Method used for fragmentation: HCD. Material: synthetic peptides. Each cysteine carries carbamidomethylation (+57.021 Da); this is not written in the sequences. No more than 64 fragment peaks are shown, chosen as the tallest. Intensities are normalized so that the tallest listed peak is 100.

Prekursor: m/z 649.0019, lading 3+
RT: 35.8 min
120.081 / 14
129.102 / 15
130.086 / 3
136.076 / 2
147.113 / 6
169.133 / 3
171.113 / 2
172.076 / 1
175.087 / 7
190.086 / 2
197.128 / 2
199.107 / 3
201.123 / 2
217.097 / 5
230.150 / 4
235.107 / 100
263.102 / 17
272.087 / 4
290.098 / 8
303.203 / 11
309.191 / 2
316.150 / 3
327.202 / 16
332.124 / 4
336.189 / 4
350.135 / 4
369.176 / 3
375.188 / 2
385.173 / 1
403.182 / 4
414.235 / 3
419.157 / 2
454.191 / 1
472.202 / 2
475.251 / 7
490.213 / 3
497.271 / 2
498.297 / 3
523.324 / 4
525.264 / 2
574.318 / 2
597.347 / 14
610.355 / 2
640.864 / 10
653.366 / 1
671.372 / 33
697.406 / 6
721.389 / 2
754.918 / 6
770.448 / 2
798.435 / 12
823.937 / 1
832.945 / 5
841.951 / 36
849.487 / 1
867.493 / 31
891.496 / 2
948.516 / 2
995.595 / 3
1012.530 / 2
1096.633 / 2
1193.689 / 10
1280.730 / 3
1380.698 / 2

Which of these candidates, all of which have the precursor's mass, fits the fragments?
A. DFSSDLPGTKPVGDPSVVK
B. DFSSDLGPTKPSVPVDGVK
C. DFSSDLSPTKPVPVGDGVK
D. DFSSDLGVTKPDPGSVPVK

Chosen: C (DFSSDLSPTKPVPVGDGVK).

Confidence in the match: 0.99
Peak identities: imm. F at 120.08, y1-H2O at 129.10, y1-NH3 at 130.09, y1 at 147.11, internal PV-CO at 169.13, internal PT-CO at 171.11, internal PV at 197.13, internal PT at 199.11, internal LS at 201.12, internal TK at 230.15, a2 at 235.11, b2 at 263.10, internal SSD-H2O at 272.09, internal SSD at 290.10, y3 at 303.20, internal PTK-H2O at 309.19, internal SDL at 316.15, internal PTK at 327.20, b3-H2O at 332.12, y7²⁺ at 336.19, b3 at 350.14, internal PVGD at 369.18, internal SSDL at 403.18, internal SPTK at 414.24, b4-H2O at 419.16, y5 at 475.25, y10²⁺ at 498.30, internal PTKPV at 523.32, internal PVGDGV at 525.26, y6 at 574.32, y12²⁺ at 597.35, y13²⁺ at 640.86, y7-H2O at 653.37, y7 at 671.37, y14²⁺ at 697.41, y15²⁺ at 754.92, y16²⁺ at 798.44, y17-H2O²⁺ at 832.95, y17²⁺ at 841.95, y9-H2O at 849.49, y9 at 867.49, y10 at 995.60, y11 at 1096.63, y12 at 1193.69, y13 at 1280.73